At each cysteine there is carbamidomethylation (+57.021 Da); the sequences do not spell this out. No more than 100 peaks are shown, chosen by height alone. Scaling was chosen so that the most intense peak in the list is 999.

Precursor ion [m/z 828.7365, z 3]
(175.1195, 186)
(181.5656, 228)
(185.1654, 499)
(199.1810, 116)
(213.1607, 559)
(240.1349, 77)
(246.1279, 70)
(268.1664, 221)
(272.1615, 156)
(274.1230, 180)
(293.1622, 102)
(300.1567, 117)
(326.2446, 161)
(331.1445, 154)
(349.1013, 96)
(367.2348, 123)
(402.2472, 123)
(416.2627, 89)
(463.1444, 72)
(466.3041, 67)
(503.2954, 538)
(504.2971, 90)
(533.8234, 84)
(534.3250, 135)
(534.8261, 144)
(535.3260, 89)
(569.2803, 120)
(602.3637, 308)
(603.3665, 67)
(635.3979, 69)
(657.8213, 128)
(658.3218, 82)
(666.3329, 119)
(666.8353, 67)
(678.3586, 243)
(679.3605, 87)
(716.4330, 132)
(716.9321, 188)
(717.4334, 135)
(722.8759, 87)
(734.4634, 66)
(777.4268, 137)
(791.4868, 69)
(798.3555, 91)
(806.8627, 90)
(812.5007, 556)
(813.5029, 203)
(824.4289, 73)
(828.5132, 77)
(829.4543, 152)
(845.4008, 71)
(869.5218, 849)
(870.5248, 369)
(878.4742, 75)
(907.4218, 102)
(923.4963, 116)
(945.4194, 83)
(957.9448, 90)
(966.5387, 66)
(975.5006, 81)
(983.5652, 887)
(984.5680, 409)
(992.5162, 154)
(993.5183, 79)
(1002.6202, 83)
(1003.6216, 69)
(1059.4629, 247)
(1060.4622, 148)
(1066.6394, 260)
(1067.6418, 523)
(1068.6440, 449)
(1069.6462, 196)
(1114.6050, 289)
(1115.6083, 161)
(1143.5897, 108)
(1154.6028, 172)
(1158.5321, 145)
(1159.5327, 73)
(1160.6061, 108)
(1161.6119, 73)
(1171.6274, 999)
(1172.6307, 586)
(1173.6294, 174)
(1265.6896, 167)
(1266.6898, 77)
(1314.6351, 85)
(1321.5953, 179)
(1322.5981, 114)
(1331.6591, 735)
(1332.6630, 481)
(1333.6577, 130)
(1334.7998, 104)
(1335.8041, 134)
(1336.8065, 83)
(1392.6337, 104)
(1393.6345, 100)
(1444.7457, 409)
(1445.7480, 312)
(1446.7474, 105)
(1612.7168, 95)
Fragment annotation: 1059.4629 = y9, 175.1195 = y1, 1321.5953 = y11, 272.1615 = a3, 1060.4622 = y9 isotope, 1158.5321 = y10, 569.2803 = y5, 300.1567 = b3, 1322.5981 = y11 isotope, 1392.6337 = y12, 1393.6345 = y12 isotope, 1612.7168 = y14, 798.3555 = y7, 806.8627 = y14++, 945.4194 = y8, 1159.5327 = y10 isotope
Peptide matches:
1) DAITK(+42.01)TSLGYAYVNFNDHEAGR (good)
Modified residues: acetylation on K5 | Elemental formula: C109H162N30O37 | Calculated monoisotopic mass: 2483.1717 Da | Bond coverage: 10 of 21 | Neutral mass: 2483.188 Da | Residues the ladder does not order: D1-I3, T4-L8, G9-Y10, N16-D17, H18-G21

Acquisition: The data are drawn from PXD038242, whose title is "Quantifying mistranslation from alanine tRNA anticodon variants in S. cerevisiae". Sample organism: Saccharomyces cerevisiae. Experimental condition: material: cells; medium: medium lacking leucine and uracil. Proteins were subjected to digestion with trypsin. Spectra were acquired by HCD fragmentation; the instrument was Orbitrap Eclipse.